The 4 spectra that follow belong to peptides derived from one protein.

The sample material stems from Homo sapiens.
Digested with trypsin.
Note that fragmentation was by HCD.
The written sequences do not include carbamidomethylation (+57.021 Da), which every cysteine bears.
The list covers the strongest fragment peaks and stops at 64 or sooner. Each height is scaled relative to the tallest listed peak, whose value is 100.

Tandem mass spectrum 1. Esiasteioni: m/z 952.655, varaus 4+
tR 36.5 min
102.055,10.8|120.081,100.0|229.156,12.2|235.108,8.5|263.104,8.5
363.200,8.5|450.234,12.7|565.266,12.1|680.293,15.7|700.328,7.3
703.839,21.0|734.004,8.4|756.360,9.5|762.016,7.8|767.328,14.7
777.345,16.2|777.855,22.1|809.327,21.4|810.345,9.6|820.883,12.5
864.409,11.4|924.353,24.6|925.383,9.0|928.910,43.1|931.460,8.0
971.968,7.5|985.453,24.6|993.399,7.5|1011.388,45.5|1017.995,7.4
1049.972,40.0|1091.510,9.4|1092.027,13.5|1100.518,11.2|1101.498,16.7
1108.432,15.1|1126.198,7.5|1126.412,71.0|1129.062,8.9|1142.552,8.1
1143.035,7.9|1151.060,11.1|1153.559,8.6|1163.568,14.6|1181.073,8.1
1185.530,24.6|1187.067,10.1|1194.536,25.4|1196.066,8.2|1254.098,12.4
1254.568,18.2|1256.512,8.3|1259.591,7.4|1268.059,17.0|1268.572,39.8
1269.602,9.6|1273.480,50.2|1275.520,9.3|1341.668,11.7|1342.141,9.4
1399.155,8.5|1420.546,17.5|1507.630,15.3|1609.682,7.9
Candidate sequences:
- RREPGGYDSSSTLM[+15.9949]SSELETTSFFDSDEDDSTSR (confidence 99%)
Assigned peaks:
102.055,10.8 imm E|120.081,100.0 imm F|229.156,12.2 unassigned|235.108,8.5 SF internal|263.104,8.5 FD internal
363.200,8.5 y(3)|450.234,12.7 y(4)|565.266,12.1 y(5)|680.293,15.7 y(6)|700.328,7.3 b(19) 3+
703.839,21.0 b(13) 2+|734.004,8.4 b(20) 3+|756.360,9.5 unassigned|762.016,7.8 unassigned|767.328,14.7 unassigned
777.345,16.2 b(14) 2+|777.855,22.1 unassigned|809.327,21.4 y(7)|810.345,9.6 unassigned|820.883,12.5 b(15) 2+
864.409,11.4 unassigned|924.353,24.6 y(8)|925.383,9.0 unassigned|928.910,43.1 b(17) 2+|931.460,8.0 unassigned
971.968,7.5 unassigned|985.453,24.6 b(18) 2+|993.399,7.5 unassigned|1011.388,45.5 y(9)|1017.995,7.4 unassigned
1049.972,40.0 b(19) 2+|1091.510,9.4 b(20)-H2O 2+|1092.027,13.5 unassigned|1100.518,11.2 unassigned|1101.498,16.7 unassigned
1108.432,15.1 unassigned|1126.198,7.5 unassigned|1126.412,71.0 y(10)|1129.062,8.9 unassigned|1142.552,8.1 unassigned
1143.035,7.9 unassigned|1151.060,11.1 unassigned|1153.559,8.6 unassigned|1163.568,14.6 unassigned|1181.073,8.1 unassigned
1185.530,24.6 b(22)-H2O 2+|1187.067,10.1 unassigned|1194.536,25.4 b(22) 2+|1196.066,8.2 unassigned|1254.098,12.4 unassigned
1254.568,18.2 unassigned|1256.512,8.3 unassigned|1259.591,7.4 unassigned|1268.059,17.0 b(23) 2+|1268.572,39.8 b(23) 2+ M+1
1269.602,9.6 unassigned|1273.480,50.2 y(11)|1275.520,9.3 unassigned|1341.668,11.7 unassigned|1342.141,9.4 unassigned
1399.155,8.5 unassigned|1420.546,17.5 y(12)|1507.630,15.3 unassigned|1609.682,7.9 unassigned

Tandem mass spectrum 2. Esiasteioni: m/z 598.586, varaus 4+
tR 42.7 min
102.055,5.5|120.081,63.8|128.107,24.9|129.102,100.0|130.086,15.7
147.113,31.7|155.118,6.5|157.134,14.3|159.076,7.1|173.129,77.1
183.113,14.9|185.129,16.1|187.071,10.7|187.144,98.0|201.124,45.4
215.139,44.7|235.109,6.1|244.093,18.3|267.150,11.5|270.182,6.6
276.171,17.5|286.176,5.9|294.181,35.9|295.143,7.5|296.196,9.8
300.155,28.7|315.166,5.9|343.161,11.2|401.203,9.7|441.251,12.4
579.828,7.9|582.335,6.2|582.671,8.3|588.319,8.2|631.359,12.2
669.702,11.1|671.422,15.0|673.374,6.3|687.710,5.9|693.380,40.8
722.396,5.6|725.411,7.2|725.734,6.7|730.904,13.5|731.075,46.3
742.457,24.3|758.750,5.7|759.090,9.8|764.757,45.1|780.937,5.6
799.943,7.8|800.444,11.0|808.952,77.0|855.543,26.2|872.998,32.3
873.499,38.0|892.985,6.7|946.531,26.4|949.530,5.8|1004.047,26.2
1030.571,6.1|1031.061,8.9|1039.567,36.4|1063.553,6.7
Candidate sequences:
- VTLADFKGVLQRPSYKFFFK (confidence 99%)
Assigned peaks:
102.055,5.5 unassigned|120.081,63.8 imm F|128.107,24.9 unassigned|129.102,100.0 y(1)-H2O|130.086,15.7 y(1)-NH3
147.113,31.7 y(1)|155.118,6.5 unassigned|157.134,14.3 LA-CO internal|159.076,7.1 AD-CO internal|173.129,77.1 a(2)
183.113,14.9 b(2)-H2O|185.129,16.1 LA internal|187.071,10.7 AD internal|187.144,98.0 TL-CO internal|201.124,45.4 b(2)
215.139,44.7 TL internal|235.109,6.1 unassigned|244.093,18.3 unassigned|267.150,11.5 FF-CO internal|270.182,6.6 GVL internal
276.171,17.5 y(2)-H2O|286.176,5.9 TLA internal|294.181,35.9 y(2)|295.143,7.5 FF internal|296.196,9.8 b(3)-H2O
300.155,28.7 LAD internal|315.166,5.9 unassigned|343.161,11.2 unassigned|401.203,9.7 TLAD internal|441.251,12.4 y(3)
579.828,7.9 unassigned|582.335,6.2 y(14) 3+|582.671,8.3 y(14) 3+ M+1|588.319,8.2 y(4)|631.359,12.2 y(15) 3+
669.702,11.1 y(16) 3+|671.422,15.0 unassigned|673.374,6.3 unassigned|687.710,5.9 unassigned|693.380,40.8 y(17) 3+
722.396,5.6 y(11)-NH3 2+|725.411,7.2 unassigned|725.734,6.7 unassigned|730.904,13.5 y(11) 2+|731.075,46.3 y(18) 3+
742.457,24.3 unassigned|758.750,5.7 unassigned|759.090,9.8 unassigned|764.757,45.1 y(19) 3+|780.937,5.6 unassigned
799.943,7.8 y(13)-H2O 2+|800.444,11.0 y(13)-NH3 2+|808.952,77.0 y(13) 2+|855.543,26.2 unassigned|872.998,32.3 y(14) 2+
873.499,38.0 y(14) 2+ M+1|892.985,6.7 unassigned|946.531,26.4 y(15) 2+|949.530,5.8 unassigned|1004.047,26.2 y(16) 2+
1030.571,6.1 unassigned|1031.061,8.9 y(17)-NH3 2+|1039.567,36.4 y(17) 2+|1063.553,6.7 y(8)

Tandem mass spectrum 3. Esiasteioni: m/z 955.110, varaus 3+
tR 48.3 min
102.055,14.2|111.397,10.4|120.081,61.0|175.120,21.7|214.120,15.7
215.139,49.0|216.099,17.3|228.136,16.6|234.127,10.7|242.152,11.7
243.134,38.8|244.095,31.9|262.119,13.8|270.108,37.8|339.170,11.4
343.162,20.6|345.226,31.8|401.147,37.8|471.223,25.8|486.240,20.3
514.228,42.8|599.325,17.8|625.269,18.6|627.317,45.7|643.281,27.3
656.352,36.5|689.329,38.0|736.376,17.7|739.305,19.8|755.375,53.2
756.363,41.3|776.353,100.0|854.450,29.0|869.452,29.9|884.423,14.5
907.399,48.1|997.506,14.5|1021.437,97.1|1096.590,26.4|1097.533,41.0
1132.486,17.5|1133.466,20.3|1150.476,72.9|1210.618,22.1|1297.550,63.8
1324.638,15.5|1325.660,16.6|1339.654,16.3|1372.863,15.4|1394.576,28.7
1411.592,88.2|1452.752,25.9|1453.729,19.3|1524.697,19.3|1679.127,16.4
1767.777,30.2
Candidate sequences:
- IEPGDMLLQVNEINFENMSNDDAVR (confidence 99%)
Assigned peaks:
102.055,14.2 imm E|111.397,10.4 unassigned|120.081,61.0 imm F|175.120,21.7 y(1)|214.120,15.7 VN internal
215.139,49.0 a(2)|216.099,17.3 NE-CO internal|228.136,16.6 QV internal|234.127,10.7 NF-CO internal|242.152,11.7 LQ internal
243.134,38.8 b(2)|244.095,31.9 NE internal|262.119,13.8 NF internal|270.108,37.8 PGD internal|339.170,11.4 unassigned
343.162,20.6 VNE internal|345.226,31.8 y(3)|401.147,37.8 unassigned|471.223,25.8 QVNE internal|486.240,20.3 unassigned
514.228,42.8 unassigned|599.325,17.8 unassigned|625.269,18.6 b(6)-H2O|627.317,45.7 PGDMLL internal|643.281,27.3 b(6)
656.352,36.5 unassigned|689.329,38.0 y(6)|736.376,17.7 unassigned|739.305,19.8 unassigned|755.375,53.2 unassigned
756.363,41.3 b(7)|776.353,100.0 y(7)|854.450,29.0 unassigned|869.452,29.9 b(8)|884.423,14.5 unassigned
907.399,48.1 y(8)|997.506,14.5 b(9)|1021.437,97.1 y(9)|1096.590,26.4 b(10)|1097.533,41.0 unassigned
1132.486,17.5 y(10)-H2O|1133.466,20.3 y(10)-NH3|1150.476,72.9 y(10)|1210.618,22.1 b(11)|1297.550,63.8 y(11)
1324.638,15.5 unassigned|1325.660,16.6 unassigned|1339.654,16.3 b(12)|1372.863,15.4 unassigned|1394.576,28.7 y(12)-NH3
1411.592,88.2 y(12)|1452.752,25.9 b(13)|1453.729,19.3 unassigned|1524.697,19.3 y(13)|1679.127,16.4 unassigned
1767.777,30.2 y(15)

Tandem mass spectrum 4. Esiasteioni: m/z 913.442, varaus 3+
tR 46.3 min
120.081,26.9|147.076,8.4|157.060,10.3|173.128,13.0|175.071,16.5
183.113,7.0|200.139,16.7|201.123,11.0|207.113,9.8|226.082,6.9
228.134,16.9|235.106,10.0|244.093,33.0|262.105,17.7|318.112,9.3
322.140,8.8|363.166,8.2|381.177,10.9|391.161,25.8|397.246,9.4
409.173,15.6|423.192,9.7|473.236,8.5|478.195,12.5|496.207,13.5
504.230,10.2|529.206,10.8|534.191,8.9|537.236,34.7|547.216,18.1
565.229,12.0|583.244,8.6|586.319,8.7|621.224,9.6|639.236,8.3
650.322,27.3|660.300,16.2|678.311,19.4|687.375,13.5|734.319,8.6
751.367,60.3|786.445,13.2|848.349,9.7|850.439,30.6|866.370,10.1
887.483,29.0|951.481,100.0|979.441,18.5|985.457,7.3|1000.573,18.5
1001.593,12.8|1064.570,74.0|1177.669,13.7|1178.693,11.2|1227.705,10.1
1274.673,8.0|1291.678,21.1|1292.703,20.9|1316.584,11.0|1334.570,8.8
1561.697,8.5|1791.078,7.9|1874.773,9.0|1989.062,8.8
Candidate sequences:
- SSSFSSITDSTM[+15.9949]SLNIITVTLNM[+15.9949]EK (confidence 99%)
Assigned peaks:
120.081,26.9 imm F|147.076,8.4 a(2)|157.060,10.3 b(2)-H2O|173.128,13.0 SI-CO internal|175.071,16.5 b(2)
183.113,7.0 SI-H2O internal|200.139,16.7 LN-CO internal|201.123,11.0 SI internal|207.113,9.8 unassigned|226.082,6.9 unassigned
228.134,16.9 LN internal|235.106,10.0 unassigned|244.093,33.0 b(3)-H2O|262.105,17.7 b(3)|318.112,9.3 unassigned
322.140,8.8 SSF internal|363.166,8.2 unassigned|381.177,10.9 a(4)|391.161,25.8 b(4)-H2O|397.246,9.4 unassigned
409.173,15.6 b(4)|423.192,9.7 y(3)|473.236,8.5 y(4)-CH4SO|478.195,12.5 b(5)-H2O|496.207,13.5 b(5)
504.230,10.2 unassigned|529.206,10.8 unassigned|534.191,8.9 unassigned|537.236,34.7 y(4)|547.216,18.1 unassigned
565.229,12.0 b(6)-H2O|583.244,8.6 b(6)|586.319,8.7 y(5)-CH4SO|621.224,9.6 unassigned|639.236,8.3 unassigned
650.322,27.3 y(5)|660.300,16.2 unassigned|678.311,19.4 b(7)-H2O|687.375,13.5 y(6)-CH4SO|734.319,8.6 unassigned
751.367,60.3 y(6)|786.445,13.2 y(7)-CH4SO|848.349,9.7 unassigned|850.439,30.6 y(7)|866.370,10.1 unassigned
887.483,29.0 y(8)-CH4SO|951.481,100.0 y(8)|979.441,18.5 unassigned|985.457,7.3 unassigned|1000.573,18.5 y(9)-CH4SO
1001.593,12.8 unassigned|1064.570,74.0 y(9)|1177.669,13.7 y(10)|1178.693,11.2 unassigned|1227.705,10.1 y(11)-CH4SO
1274.673,8.0 y(11)-NH3|1291.678,21.1 unassigned|1292.703,20.9 unassigned|1316.584,11.0 unassigned|1334.570,8.8 unassigned
1561.697,8.5 b(15)|1791.078,7.9 unassigned|1874.773,9.0 unassigned|1989.062,8.8 unassigned

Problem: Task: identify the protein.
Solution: Segment polarity protein dishevelled homolog DVL-3 (DVL3, Q92997).

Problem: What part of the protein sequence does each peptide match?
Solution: VTLADFKGVLQRPSYKFFFK (28-47), RREPGGYDSSSTLMSSELETTSFFDSDEDDSTSR (167-200), SSSFSSITDSTMSLNIITVTLNMEK (232-256), IEPGDMLLQVNEINFENMSNDDAVR (293-317).

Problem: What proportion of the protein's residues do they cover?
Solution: 104 of its 716 residues (15%).